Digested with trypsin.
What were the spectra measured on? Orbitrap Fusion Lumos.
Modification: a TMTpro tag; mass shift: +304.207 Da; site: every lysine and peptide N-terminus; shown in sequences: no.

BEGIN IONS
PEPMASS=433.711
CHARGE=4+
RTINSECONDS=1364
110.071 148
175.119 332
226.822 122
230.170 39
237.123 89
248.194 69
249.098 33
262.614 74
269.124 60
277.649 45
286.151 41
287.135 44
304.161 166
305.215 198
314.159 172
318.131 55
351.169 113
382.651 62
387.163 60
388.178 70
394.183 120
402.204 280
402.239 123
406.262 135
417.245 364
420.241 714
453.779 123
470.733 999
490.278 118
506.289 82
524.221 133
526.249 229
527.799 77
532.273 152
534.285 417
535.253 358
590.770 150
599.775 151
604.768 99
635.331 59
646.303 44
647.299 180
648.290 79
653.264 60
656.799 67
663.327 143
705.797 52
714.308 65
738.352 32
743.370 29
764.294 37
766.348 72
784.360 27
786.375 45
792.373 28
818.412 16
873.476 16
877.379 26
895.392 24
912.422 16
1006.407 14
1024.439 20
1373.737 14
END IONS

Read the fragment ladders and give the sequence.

Precursor m/z 433.711, charge 4+, neutral mass 1730.815 Da.

y ions read from the C-terminal end; the starting point is water plus a proton (19.018):
y1 175.119: +156.101 = R
y2 304.161: +129.042 = E
y3 417.245: +113.084 = L/I
y4 532.273: +115.028 = D
y5 647.299: +115.026 = D
What remains between the final y ion and the whole peptide (MH+)? 1084.52 = a gap, left open

b series, read from the N-terminus, beginning at a proton (1.007):
b1 420.241: +419.234 = D with the terminal +304.21
b2 534.285: +114.044 = N
b3 663.327: +129.042 = E
b4 792.373: +129.046 = E

Between the cleavages of b 792.373 and y 647.299, by the precursor mass: 293.16 = a gap (could be H + R, in either order)

These singly charged ions give only part of the sequence: DNEE<gap 293.16>DDLER. I and L are not distinguished.

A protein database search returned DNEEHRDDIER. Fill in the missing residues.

293.16 = HR (calculated 293.160)
The whole peptide comes to 1730.814 Da, against 1730.815 measured.

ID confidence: very strong
Identified fragments: 175.119 = y1, 304.161 = y2, 417.245 = y3, 532.273 = y4, 647.299 = y5, 402.204 = y6 2+, 470.733 = y7 2+, 314.159 = y7 3+, 535.253 = y8 2+, 599.775 = y9 2+, 656.799 = y10 2+, 420.241 = b1, 534.285 = b2, 663.327 = b3, 792.373 = b4, 286.151 = y2-H2O, 287.135 = y2-NH3, 786.375 = y6-NH3, 526.249 = y8-H2O 2+, 590.770 = y9-H2O 2+, 648.290 = y10-NH3 2+, 646.303 = b3-NH3, 506.289 = a2, 635.331 = a3, 387.163 = RDD internal, 524.221 = HRDD internal, 110.071 = H immonium, 305.215 = cleaved tag